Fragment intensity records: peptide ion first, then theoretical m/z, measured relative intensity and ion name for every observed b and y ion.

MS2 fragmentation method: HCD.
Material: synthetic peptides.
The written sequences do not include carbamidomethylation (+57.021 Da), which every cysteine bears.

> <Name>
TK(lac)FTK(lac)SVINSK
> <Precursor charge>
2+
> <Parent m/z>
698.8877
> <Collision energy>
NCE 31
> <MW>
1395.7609
"Peak m/z","INTENSITY","assignment"
"147.113","30","y(1)"
"234.145","27","y(2)"
"302.171","100","b(2)"
"348.188","37","y(3)"
"419.221","3","b(6) 2+"
"424.248","3","y(7) 2+"
"449.239","28","b(3)"
"461.272","21","y(4)"
"474.772","6","y(8) 2+"
"548.306","9","y(9) 2+"
"550.287","16","b(4)"
"560.340","13","y(5)"
"647.372","37","y(6)"
"648.364","7","y(10) 2+"
"750.403","9","b(5)"
"837.435","4","b(6)"
"847.488","9","y(7)"
"936.504","2","b(7)"
"948.536","39","y(8)"
"1095.604","82","y(9)"
"1250.663","1","b(10)"

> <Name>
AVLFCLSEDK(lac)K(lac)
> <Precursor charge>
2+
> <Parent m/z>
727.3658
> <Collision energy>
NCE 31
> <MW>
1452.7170
"Peak m/z","INTENSITY","assignment"
"171.113","100","b(2)"
"284.197","52","b(3)"
"419.250","43","y(2)"
"432.221","2","y(6) 2+"
"534.277","24","y(3)"
"585.771","4","y(8) 2+"
"591.296","24","b(5)"
"618.302","1","b(10) 2+"
"663.320","12","y(4)"
"750.352","39","y(5)"
"863.436","36","y(6)"
"920.455","36","b(8)"
"1023.466","1","y(7)"

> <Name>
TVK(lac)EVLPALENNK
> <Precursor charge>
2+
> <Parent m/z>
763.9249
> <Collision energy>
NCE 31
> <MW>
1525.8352
"Peak m/z","INTENSITY","assignment"
"147.113","10","y(1)"
"201.123","20","b(2)"
"261.156","5","y(2)"
"375.199","20","y(3)"
"393.211","2","y(7) 2+"
"401.239","25","b(3)"
"504.241","14","y(4)"
"530.282","20","b(4)"
"617.325","10","y(5)"
"629.350","9","b(5)"
"663.867","5","y(11) 2+"
"688.362","6","y(6)"
"713.401","1","y(12) 2+"
"742.435","3","b(6)"
"785.415","100","y(7)"
"839.487","1","b(7)"
"898.499","39","y(8)"
"910.524","1","b(8)"
"997.568","24","y(9)"
"1126.610","27","y(10)"
"1266.694","1","b(11)"
"1326.726","8","y(11)"
"1380.737","1","b(12)"

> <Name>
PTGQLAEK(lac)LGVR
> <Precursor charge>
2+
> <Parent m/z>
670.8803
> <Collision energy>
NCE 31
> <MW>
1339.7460
"Peak m/z","INTENSITY","assignment"
"175.119","100","y(1)"
"199.108","17","b(2)"
"256.129","3","b(3)"
"274.187","2","y(2)"
"384.188","12","b(4)"
"422.748","1","y(7) 2+"
"444.293","2","y(4)"
"449.237","1","b(8) 2+"
"497.272","4","b(5)"
"534.290","1","b(10) 2+"
"568.309","1","b(6)"
"644.409","3","y(5)"
"773.452","6","y(6)"
"844.489","16","y(7)"
"957.573","11","y(8)"
"1085.631","3","y(9)"
"1243.700","6","y(11)"

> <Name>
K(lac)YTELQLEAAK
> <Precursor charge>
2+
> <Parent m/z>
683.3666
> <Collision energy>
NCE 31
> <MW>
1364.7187
"Peak m/z","INTENSITY","assignment"
"147.113","71","y(1)"
"218.150","27","y(2)"
"266.160","13","y(5) 2+"
"289.187","49","y(3)"
"364.187","50","b(2)"
"418.230","22","y(4)"
"465.234","52","b(3)"
"574.795","4","b(9) 2+"
"707.361","13","b(5)"
"772.456","26","y(7)"
"835.420","9","b(6)"
"901.499","24","y(8)"
"948.504","5","b(7)"
"1002.547","100","y(9)"
"1077.546","2","b(8)"
"1148.583","2","b(9)"
"1165.610","28","y(10)"

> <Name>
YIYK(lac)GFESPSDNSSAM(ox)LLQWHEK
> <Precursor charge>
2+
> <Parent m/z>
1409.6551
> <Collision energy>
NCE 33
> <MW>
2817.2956
"Peak m/z","INTENSITY","assignment"
"277.155","100","b(2)"
"413.214","65","y(3)"
"599.294","66","y(4)"
"727.352","50","y(5)"
"840.436","32","y(6)"
"1459.700","20","y(12)"

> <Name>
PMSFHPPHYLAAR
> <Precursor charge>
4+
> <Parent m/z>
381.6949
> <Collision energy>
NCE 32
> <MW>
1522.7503
"Peak m/z","INTENSITY","assignment"
"175.119","98","y(1)"
"246.156","19","y(2)"
"300.634","11","b(5) 2+"
"308.840","2","y(8) 3+"
"316.133","15","b(3)"
"317.193","100","y(3)"
"354.526","8","y(9) 3+"
"365.703","16","y(6) 2+"
"414.230","37","y(7) 2+"
"430.277","60","y(4)"
"462.756","52","y(8) 2+"
"463.201","8","b(4)"
"466.216","22","b(8) 2+"
"547.747","3","b(9) 2+"
"593.341","23","y(5)"
"600.260","14","b(5)"
"604.289","3","b(10) 2+"
"604.820","4","y(10) 2+"
"648.336","15","y(11) 2+"
"675.327","7","b(12) 2+"
"697.313","3","b(6)"
"730.399","24","y(6)"
"827.452","22","y(7)"
"924.505","11","y(8)"

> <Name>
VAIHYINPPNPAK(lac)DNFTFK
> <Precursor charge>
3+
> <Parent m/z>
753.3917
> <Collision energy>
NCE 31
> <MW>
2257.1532
"Peak m/z","INTENSITY","assignment"
"147.113","45","y(1)"
"171.113","4","b(2)"
"294.181","21","y(2)"
"395.229","16","y(3)"
"406.227","15","b(7) 2+"
"421.256","25","b(4)"
"454.753","6","b(8) 2+"
"486.245","4","y(7) 2+"
"521.764","8","y(8) 2+"
"560.301","6","b(10) 2+"
"570.290","10","y(9) 2+"
"584.319","28","b(5)"
"627.312","14","y(10) 2+"
"644.346","1","b(12) 2+"
"656.340","17","y(5)"
"675.838","6","y(11) 2+"
"697.403","27","b(6)"
"724.364","32","y(12) 2+"
"744.404","1","b(13) 2+"
"771.367","9","y(6)"
"811.446","100","b(7)"
"908.499","4","b(8)"
"971.483","30","y(7)"
"1005.552","1","b(9)"
"1042.520","15","y(8)"
"1056.531","1","b(18) 2+"
"1119.595","5","b(10)"
"1139.573","67","y(9)"
"1253.616","13","y(10)"
"1350.669","12","y(11)"

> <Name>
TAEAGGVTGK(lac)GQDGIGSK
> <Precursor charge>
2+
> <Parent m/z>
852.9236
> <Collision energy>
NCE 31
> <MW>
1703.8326
"Peak m/z","INTENSITY","assignment"
"147.113","23","y(1)"
"173.092","71","b(2)"
"234.145","7","y(2)"
"291.166","70","y(3)"
"302.135","54","b(3)"
"373.172","31","b(4)"
"404.250","8","y(4)"
"430.193","6","b(5)"
"461.272","36","y(5)"
"481.251","6","y(9) 2+"
"487.215","23","b(6)"
"560.286","19","y(11) 2+"
"576.299","28","y(6)"
"586.283","18","b(7)"
"609.820","4","y(12) 2+"
"651.302","10","b(14) 2+"
"666.841","1","y(14) 2+"
"687.331","17","b(8)"
"702.360","3","y(15) 2+"
"704.357","12","y(7)"
"736.355","3","b(16) 2+"
"744.352","8","b(9)"
"761.379","65","y(8)"
"944.468","13","b(10)"
"961.495","19","y(9)"
"1001.490","2","b(11)"
"1018.516","62","y(10)"
"1119.564","100","y(11)"
"1129.548","1","b(12)"
"1218.632","16","y(12)"
"1275.654","18","y(13)"
"1301.597","1","b(14)"
"1332.675","41","y(14)"
"1403.713","13","y(15)"
"1532.755","3","y(16)"